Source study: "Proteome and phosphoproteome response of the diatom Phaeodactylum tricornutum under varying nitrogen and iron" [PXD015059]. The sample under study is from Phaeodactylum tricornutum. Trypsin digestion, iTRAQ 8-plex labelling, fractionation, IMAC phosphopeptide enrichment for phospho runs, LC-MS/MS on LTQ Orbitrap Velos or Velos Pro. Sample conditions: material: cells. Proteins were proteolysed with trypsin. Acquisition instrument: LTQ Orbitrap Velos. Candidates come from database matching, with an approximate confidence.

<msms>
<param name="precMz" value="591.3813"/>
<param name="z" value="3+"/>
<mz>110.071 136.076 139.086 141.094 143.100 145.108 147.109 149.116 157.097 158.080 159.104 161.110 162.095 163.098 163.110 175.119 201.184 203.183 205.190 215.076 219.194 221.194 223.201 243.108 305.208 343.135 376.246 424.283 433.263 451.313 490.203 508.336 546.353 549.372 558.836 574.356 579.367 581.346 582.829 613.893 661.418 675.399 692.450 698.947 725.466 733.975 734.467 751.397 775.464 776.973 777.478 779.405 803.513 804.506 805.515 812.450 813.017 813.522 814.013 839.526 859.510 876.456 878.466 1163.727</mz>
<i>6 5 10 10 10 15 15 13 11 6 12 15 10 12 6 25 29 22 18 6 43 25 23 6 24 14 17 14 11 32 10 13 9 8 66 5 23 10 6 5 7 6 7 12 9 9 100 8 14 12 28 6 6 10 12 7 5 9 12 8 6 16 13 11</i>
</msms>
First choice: [+304.2054]-AGIETLK[+304.2054]K[+304.2054]
Confidence in the match: probable
Not ruled out: none
Mods: an iTRAQ 8-plex tag on the N-terminus, an iTRAQ 8-plex tag on K7 and an iTRAQ 8-plex tag on K8 | Monoisotopic mass: 1771.1335 Da | Share of listed intensity explained: 14% | Backbone bonds with an ion: 5 of 7 | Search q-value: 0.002 | Source protein: glutamate-1-semialdehyde 2,1-aminomutase (PTTT1_LOCUS9835, A0A8J9S1V9) | Organism: Phaeodactylum tricornutum | Residues the ladder does not order: T5-K7
Peak assignments:
451.313,y1
549.372,y4 2+
613.893,y5 2+
698.947,y7 2+
376.246,b1
433.263,b2
546.353,b3
675.399,b4
661.418,b7 2+
305.208,tag ion